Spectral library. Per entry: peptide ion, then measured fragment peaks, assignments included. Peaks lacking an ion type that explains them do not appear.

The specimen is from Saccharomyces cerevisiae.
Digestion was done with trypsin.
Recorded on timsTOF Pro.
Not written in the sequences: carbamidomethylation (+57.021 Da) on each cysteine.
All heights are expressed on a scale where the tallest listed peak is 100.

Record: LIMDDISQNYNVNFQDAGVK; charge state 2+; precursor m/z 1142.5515
227.1747=1% "b2"
246.1797=1% "y2"
303.2015=2% "y3"
358.2152=2% "b3"
362.0975=3% "internal-MDD"
374.2359=3% "y4"
473.2426=1% "b4"
489.2637=4% "y5"
588.2675=7% "b5"
599.3132=1% "y6-H2O"
617.3263=1% "y6"
673.3538=2% "a6"
701.3516=12% "b6"
748.8508=2% "y13++"
764.3937=1% "y7"
770.3699=1% "b7-H2O"
788.3810=5% "b7"
792.3672=1% "y14++"
878.4351=6% "y8"
898.4278=3% "b8-H2O"
916.4387=1% "b8"
977.5031=8% "y9"
1029.4673=6% "y18++"
1091.5480=2% "y10"
2057.9226=5% "y18"
2284.0894=100% "precursor"
Estimated probability: 0.99

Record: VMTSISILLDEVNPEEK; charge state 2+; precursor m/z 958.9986
314.2054=12% "internal-ISI"
332.1644=17% "b3"
342.2028=10% "internal-LLD"
401.1887=11% "b4-H2O"
484.2427=9% "y4-H2O"
502.2545=28% "y4"
504.2844=18% "a5"
514.2741=8% "b5-H2O"
532.2751=17% "b5"
616.2943=61% "y5"
834.9445=10% "y15-H2O++"
843.9465=12% "y15++"
844.4041=41% "y7"
950.4914=9% "precursor-NH3++"
1072.5135=14% "y9"
1185.6041=15% "y10"
1916.9867=100% "precursor"
Estimated probability: 0.99

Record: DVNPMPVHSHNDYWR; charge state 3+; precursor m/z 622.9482
215.1026=3% "b2"
311.1339=2% "b3-H2O"
329.1449=7% "b3"
343.1420=1% "internal-NPM"
426.1987=1% "b4"
524.2563=4% "y3"
557.2460=3% "b5"
562.2803=2% "internal-PMPVH"
607.2806=2% "y9++"
646.7933=3% "y10-H2O++"
712.8187=2% "y11-NH3++"
753.3211=3% "y5"
890.3896=1% "y6"
977.4224=3% "y7"
1114.4817=9% "y8"
1310.5968=59% "y10"
1441.6395=14% "y11"
1521.6733=4% "y12-NH3"
1538.6931=100% "y12"
1634.7191=5% "y13-H2O"
1635.7123=10% "y13-NH3"
1652.7325=50% "y13"
1866.8319=6% "precursor"
Estimated probability: 0.99